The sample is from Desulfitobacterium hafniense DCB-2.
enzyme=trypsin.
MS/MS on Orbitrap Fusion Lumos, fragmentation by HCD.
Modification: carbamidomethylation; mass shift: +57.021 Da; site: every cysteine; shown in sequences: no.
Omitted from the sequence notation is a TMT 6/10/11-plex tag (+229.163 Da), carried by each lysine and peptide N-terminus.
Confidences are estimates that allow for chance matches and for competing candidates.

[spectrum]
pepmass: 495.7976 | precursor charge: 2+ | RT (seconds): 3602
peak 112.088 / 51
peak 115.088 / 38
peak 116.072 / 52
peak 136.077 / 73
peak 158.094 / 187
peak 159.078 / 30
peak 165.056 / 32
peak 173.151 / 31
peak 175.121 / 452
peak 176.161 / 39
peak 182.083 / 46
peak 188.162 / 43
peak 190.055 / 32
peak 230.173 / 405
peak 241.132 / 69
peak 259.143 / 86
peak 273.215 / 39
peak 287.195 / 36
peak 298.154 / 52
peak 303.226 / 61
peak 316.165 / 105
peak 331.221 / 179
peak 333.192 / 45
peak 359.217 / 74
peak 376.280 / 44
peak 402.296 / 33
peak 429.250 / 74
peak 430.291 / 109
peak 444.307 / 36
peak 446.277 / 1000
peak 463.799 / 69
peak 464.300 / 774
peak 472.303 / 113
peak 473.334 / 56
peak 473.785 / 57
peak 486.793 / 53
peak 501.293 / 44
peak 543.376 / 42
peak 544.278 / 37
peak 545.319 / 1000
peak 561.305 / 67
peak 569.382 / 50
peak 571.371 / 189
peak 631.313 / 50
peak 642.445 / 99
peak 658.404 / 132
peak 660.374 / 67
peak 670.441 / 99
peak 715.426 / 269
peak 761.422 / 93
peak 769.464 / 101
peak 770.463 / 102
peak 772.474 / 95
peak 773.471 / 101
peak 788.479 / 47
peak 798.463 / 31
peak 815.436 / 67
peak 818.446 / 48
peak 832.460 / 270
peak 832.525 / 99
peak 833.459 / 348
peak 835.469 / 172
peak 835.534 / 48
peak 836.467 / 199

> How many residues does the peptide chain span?
Length: 7 residues.

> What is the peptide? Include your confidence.
TVDLGTR (very high, 99%)

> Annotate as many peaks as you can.
175.121: y1
333.192: y3
446.277: y4
561.305: y5
660.374: y6
331.221: b1
430.291: b2
545.319: b3
658.404: b4
715.426: b5
158.094: y1-NH3
259.143: y2-NH3
316.165: y3-NH3
429.250: y4-NH3
544.278: y5-NH3
798.463: b6-H2O
303.226: a1
402.296: a2
486.793: precursor-H2O++
159.078: internal-GT
112.088: Imm-R-NH3
230.173: intact tag

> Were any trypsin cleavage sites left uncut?
No missed sites.